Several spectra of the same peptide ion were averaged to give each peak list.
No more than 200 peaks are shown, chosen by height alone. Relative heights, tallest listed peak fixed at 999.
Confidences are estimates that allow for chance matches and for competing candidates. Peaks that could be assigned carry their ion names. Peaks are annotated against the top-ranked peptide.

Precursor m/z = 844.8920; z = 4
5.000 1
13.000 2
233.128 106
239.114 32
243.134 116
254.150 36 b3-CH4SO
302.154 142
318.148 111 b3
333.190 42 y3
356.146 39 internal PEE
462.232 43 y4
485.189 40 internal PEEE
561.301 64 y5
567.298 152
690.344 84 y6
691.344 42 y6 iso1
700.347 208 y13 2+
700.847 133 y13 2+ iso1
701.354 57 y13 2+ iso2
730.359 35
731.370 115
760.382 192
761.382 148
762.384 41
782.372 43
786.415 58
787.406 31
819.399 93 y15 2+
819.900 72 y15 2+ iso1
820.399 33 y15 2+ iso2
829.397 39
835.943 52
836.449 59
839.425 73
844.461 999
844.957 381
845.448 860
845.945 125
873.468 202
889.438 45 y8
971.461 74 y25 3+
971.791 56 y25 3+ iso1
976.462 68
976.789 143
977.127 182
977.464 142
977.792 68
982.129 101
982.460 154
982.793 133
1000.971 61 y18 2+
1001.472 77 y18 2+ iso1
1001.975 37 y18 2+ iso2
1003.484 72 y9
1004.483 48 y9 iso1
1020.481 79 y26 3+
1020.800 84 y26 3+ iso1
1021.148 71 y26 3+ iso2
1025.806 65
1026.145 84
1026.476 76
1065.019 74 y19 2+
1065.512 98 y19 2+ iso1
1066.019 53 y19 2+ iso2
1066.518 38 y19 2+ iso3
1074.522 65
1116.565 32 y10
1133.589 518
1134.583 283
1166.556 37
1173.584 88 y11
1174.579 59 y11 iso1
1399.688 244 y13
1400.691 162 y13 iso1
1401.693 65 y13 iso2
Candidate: M[Oxidation]AVM[Oxidation]PEEELWKTFDTHPEGLNQAEVESAR
Confidence in the match: 0.95
Modified residues: oxidation on M1 and oxidation on M4; Formula: C145H222N38O51S2; Explained intensity: 31%; Species: Escherichia coli; Order not shown by the fragments: M1-V3, P5-W10, T12-D14, T15-H16, P17-E18, Q22-A23, S27-R29

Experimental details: This one is from Escherichia coli. Fragmented by HCD.